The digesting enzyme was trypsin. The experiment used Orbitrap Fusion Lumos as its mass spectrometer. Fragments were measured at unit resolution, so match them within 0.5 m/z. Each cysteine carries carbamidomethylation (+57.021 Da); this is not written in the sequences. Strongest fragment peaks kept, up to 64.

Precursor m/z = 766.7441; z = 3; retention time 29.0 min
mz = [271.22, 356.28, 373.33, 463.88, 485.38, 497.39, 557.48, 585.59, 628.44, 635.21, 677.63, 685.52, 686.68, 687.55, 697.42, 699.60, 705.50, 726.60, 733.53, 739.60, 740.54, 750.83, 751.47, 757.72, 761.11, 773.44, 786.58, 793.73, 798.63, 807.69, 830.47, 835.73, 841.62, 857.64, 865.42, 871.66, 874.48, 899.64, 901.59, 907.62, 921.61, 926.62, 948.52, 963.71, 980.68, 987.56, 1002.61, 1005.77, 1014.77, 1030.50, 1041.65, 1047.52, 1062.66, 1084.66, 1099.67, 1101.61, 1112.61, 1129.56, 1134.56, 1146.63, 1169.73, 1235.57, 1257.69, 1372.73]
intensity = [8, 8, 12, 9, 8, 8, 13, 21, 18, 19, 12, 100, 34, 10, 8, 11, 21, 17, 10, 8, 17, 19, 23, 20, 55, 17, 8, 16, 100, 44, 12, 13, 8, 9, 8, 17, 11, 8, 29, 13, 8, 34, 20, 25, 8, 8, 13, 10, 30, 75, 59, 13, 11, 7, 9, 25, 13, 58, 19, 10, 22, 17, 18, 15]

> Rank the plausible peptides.
NRPEFEGAEVKDKLGAALPTR - 0.99

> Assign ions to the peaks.
* 271.22 = b2
* 356.28 = y3-NH3
* 373.33 = y3
* 463.88 = y9++
* 497.39 = b4
* 557.48 = y5
* 585.59 = y11++
* 628.44 = y6
* 635.21 = y12++
* 685.52 = y7
* 686.68 = y7 13C
* 699.60 = y13++
* 750.83 = b13++
* 761.11 = precursor-H2O+++
* 773.44 = b6
* 798.63 = y8
* 807.69 = b14++
* 830.47 = b7
* 871.66 = b16++
* 901.59 = y17++ or b8
* 926.62 = y9
* 963.71 = b18++
* 1005.77 = y19-H2O++
* 1014.77 = y19++
* 1030.50 = b9
* 1041.65 = y10
* 1062.66 = b20++
* 1129.56 = b10
* 1169.73 = y11
* 1257.69 = b11
* 1372.73 = b12

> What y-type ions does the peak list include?
y3, y5, y6, y7, y8, y9, y10, y11, y12, y13 and y19.